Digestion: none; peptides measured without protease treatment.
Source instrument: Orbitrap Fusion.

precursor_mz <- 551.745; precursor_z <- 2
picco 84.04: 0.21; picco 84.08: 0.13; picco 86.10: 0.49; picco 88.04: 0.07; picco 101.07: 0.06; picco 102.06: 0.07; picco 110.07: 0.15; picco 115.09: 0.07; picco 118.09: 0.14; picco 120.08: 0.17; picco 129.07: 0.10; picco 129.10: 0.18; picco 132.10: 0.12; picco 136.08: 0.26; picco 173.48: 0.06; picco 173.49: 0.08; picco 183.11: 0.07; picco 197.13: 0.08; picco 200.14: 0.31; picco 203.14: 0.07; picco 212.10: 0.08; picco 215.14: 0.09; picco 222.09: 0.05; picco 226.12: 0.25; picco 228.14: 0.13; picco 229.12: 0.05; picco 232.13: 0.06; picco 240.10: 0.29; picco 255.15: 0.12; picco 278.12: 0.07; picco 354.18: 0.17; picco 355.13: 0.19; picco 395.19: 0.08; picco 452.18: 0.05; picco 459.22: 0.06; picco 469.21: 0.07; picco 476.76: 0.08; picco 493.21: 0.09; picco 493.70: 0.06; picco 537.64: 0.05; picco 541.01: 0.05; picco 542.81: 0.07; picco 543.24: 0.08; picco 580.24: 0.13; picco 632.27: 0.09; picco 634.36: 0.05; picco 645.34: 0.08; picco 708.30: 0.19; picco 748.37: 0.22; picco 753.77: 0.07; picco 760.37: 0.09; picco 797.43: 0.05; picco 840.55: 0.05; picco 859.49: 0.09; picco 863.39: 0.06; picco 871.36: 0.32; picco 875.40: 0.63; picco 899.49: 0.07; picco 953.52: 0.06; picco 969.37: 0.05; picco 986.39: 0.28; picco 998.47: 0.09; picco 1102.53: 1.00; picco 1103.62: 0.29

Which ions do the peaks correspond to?
118.09,y1
232.13,y2
395.19,y3
748.37,y6
863.39,y7
240.10,b2
355.13,b3
452.18,b4
580.24,b5
708.30,b6
871.36,b7
222.09,b2-H2O
84.04,a1
212.10,a2
354.18,int(PQQ)
469.21,int(QDPQ)
88.04,imm D
101.07,imm Q
136.08,imm Y

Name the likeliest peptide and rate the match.
(pyro)-QQDPQQYNV - 99%